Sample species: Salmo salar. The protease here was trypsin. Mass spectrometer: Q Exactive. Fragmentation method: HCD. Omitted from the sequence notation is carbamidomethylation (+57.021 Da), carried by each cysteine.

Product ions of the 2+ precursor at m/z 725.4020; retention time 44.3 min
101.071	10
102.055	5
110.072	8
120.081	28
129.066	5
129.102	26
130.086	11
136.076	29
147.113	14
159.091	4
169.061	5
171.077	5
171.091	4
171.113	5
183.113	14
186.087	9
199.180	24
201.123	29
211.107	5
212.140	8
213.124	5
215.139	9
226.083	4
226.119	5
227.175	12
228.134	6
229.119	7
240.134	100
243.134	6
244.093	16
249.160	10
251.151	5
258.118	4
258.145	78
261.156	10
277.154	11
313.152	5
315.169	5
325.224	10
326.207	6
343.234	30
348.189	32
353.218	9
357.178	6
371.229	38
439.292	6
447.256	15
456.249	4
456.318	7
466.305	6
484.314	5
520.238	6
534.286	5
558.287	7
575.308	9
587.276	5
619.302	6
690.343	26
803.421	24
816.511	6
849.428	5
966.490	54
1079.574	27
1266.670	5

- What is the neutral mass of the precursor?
  In daltons, 1448.789, from (m/z − 1.00728) × 2.

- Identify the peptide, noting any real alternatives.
  GSLIIYLDQVSNK [0.99]

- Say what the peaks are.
  147.11 (y_1), 261.16 (y_2), 348.19 (y_3), 447.26 (y_4), 690.34 (y_6), 803.42 (y_7), 966.49 (y_8), 1079.57 (y_9), 258.15 (b_3), 371.23 (b_4), 484.31 (b_5), 129.10 (y_1-H2O), 130.09 (y_1-NH3), 558.29 (y_5-NH3), 240.13 (b_3-H2O), 353.22 (b_4-H2O), 466.31 (b_5-H2O), 343.23 (a_4), 456.32 (a_5), 183.11 (int SL-H2O), 199.18 (int LI-CO), 201.12 (int SL), 227.18 (int LI), 228.13 (int QV), 229.12 (int LD), 244.09 (int DQ), 249.16 (int IY-CO), 277.15 (int IY), 315.17 (int QVS), 357.18 (int LDQ), 456.25 (int LDQV), 520.24 (int YLDQ), 101.07 (Q immonium), 136.08 (Y immonium)

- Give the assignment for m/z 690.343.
  Ion: y_6. m/z: 690.343. Corresponds to the last 6 residues (DQVSNK), charge 1+.

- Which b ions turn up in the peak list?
  b3, b4 and b5.

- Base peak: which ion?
  Identity of m/z 240.134: b_3-H2O - the first 3 residues (GSL), charge 1+ after loss of water.

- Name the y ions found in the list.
  y1, y2, y3, y4, y6, y7, y8 and y9.